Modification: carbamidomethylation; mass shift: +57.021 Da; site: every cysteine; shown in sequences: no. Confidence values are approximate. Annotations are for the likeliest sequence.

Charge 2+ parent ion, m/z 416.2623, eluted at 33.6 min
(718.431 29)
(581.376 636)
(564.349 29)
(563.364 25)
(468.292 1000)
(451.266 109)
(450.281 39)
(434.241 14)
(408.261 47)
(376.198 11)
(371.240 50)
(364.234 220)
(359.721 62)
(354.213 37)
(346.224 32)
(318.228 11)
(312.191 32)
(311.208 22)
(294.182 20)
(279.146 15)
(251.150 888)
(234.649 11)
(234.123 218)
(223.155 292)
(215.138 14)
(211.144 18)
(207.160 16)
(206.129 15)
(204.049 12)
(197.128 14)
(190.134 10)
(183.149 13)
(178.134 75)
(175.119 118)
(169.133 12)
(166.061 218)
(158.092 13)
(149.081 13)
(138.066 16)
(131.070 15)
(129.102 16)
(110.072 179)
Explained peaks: 468.292 y4+; 251.150 b2+; 581.376 y5+; 223.155 a2+; 364.234 b3+; 110.072 immonium H; 175.119 y1+; 451.266 y4-NH3+; 359.721 y6++; 371.240 y3+; 450.281 y4-H2O+; 354.213 y3-NH3+; 346.224 b3-H2O+; 718.431 y6+; 564.349 y5-NH3+; 294.182 PPV internal; 211.144 LP internal; 197.128 PV internal; 183.149 LP-CO internal; 158.092 y1-NH3+; 169.133 PV-CO internal; 234.649 y4++
Top candidate: LHLPPVR 0.98
Modifications: none; Elemental formula: C39H66N12O8; Mass error: -3.1 ppm; Bond coverage: 5 of 6; Organism: Homo sapiens; Precursor neutral mass: 830.510 Da

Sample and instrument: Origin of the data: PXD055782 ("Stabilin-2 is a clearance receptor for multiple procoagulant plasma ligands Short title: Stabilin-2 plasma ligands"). Sample source (organism): Homo sapiens. Conditions of this sample: material: cultured cells incubated with human plasma; treatment: human plasma and biotin (TurboID proximity labeling); extract: streptavidin pull-down of biotinylated proteins. Peptides were produced with trypsin as the protease. Fragmentation: HCD; instrument: Q Exactive.